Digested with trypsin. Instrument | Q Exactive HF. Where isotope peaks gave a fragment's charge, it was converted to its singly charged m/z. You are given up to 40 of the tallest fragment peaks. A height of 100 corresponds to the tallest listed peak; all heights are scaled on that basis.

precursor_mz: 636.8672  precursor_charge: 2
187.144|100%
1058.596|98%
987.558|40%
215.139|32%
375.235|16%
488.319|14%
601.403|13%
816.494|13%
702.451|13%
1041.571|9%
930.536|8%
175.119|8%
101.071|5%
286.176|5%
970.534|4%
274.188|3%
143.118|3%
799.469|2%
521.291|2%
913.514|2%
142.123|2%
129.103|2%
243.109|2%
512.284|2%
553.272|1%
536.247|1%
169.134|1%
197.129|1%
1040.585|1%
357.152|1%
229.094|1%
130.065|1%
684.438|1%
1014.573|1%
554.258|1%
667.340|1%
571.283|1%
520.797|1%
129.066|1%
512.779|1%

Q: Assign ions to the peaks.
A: 175.119 is y(1), 274.188 is y(2), 375.235 is y(3), 488.319 is y(4), 601.403 is y(5), 702.451 is y(6), 816.494 is y(7), 930.536 is y(8), 987.558 is y(9), 1058.596 is y(10), 215.139 is b(2), 286.176 is b(3), 571.283 is b(6), 684.438 is y(6)-H2O, 799.469 is y(7)-NH3, 913.514 is y(8)-NH3, 970.534 is y(9)-NH3, 1040.585 is y(10)-H2O, 1041.571 is y(10)-NH3, 520.797 is y(10)-H2O 2+, 521.291 is y(10)-NH3 2+, 197.129 is b(2)-H2O, 553.272 is b(6)-H2O, 554.258 is b(6)-NH3, 187.144 is a(2), 101.071 is internal-AG-CO, 129.066 is internal-AG, 229.094 is internal-NN, 243.109 is internal-AGN, 357.152 is internal-AGNN

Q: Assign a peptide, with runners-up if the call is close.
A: TIAGNNTLITVR
Certainty: high, 99%

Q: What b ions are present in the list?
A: b2, b3 and b6.

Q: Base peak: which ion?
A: Ion: a(2). m/z: 187.144. Corresponds to the first 2 residues (TI), charge 1+, minus CO.

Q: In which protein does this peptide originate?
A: Uncharacterized protein (NVIE_016740, A0A060HS03), residues 200 to 211.

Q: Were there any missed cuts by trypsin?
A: There are none.